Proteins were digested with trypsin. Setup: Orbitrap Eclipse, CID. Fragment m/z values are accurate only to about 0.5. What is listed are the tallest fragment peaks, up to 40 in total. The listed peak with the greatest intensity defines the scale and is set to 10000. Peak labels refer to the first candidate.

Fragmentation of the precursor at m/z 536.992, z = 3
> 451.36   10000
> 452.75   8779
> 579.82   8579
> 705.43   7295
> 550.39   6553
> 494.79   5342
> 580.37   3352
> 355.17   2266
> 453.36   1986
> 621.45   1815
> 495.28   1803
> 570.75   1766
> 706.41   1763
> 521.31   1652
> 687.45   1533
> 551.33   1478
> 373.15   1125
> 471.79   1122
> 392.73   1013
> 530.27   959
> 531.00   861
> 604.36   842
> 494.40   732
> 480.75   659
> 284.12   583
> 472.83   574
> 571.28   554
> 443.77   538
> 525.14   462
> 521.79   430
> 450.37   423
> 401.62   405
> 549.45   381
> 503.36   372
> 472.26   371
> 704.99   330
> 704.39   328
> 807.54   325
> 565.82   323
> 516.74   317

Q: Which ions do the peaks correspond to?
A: 451.36 is y1; 550.39 is y2; 621.45 is y3; 807.54 is y4; 452.75 is y5++; 503.36 is y6++; 604.36 is b3; 705.43 is b4; 494.79 is b6++; 530.27 is b7++; 579.82 is b8++; 687.45 is b4-H2O; 392.73 is b5-H2O++; 521.31 is b7-H2O++; 570.75 is b8-H2O++; 551.33 is y2 iso1; 706.41 is b4 iso1

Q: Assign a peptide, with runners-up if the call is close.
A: (+304.21)-DLATPWAVK(+304.21)
Conf.: secure
Other candidates: none in contention

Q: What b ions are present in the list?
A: b3, b4, b6, b7 and b8.

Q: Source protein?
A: Mannose-1-phosphate guanylyltransferase / Phosphomannomutase (KY5_1117c, A0A291Q3S1), residues 752 to 760.

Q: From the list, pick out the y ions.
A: y1, y2, y3, y4, y5 and y6.